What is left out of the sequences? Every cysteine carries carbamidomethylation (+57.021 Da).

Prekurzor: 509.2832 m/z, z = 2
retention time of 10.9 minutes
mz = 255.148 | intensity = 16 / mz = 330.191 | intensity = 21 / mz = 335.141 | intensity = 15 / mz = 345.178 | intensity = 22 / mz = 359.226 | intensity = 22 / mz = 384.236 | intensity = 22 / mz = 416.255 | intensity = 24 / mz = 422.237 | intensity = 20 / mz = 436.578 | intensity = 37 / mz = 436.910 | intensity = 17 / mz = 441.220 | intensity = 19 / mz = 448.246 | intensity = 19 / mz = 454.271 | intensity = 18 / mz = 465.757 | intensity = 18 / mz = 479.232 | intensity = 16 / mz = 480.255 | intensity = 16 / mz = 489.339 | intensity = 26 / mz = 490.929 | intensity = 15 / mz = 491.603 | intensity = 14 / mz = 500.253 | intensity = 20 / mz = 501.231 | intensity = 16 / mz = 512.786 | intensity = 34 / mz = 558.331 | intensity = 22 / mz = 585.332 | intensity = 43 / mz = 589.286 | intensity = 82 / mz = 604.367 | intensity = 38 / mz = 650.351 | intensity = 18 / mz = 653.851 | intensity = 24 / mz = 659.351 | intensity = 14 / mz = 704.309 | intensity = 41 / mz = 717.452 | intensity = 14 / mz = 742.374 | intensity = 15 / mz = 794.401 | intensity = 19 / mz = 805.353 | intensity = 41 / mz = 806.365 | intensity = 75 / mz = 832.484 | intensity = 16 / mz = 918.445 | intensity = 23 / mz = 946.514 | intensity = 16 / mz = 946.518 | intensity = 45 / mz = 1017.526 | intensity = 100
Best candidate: ADNIDKTIK
Estimated confidence: secure
Mods: none; Elemental formula: C43H76N12O16; Theoretical neutral mass: 1016.5502 Da; Intensity explained: 15%; Bonds covered: 5 of 8; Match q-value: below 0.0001; Order not shown by the fragments: K6-K9
Explained peaks: 359.23 y6++; 416.26 y7++; 489.34 y4+; 604.37 y5+; 717.45 y6+; 946.52 y8+

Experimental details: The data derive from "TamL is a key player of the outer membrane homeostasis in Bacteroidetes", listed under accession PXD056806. The sample originates from Flavobacterium johnsoniae. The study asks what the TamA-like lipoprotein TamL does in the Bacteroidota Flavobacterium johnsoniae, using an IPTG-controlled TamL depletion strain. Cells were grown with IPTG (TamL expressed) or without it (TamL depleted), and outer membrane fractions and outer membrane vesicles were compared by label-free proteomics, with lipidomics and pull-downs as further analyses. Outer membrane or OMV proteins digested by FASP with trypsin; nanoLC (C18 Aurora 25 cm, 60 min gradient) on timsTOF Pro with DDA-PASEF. Experimental condition: medium: CYE medium. The peptides result from digestion with trypsin. The mass spectrometer was timsTOF Pro.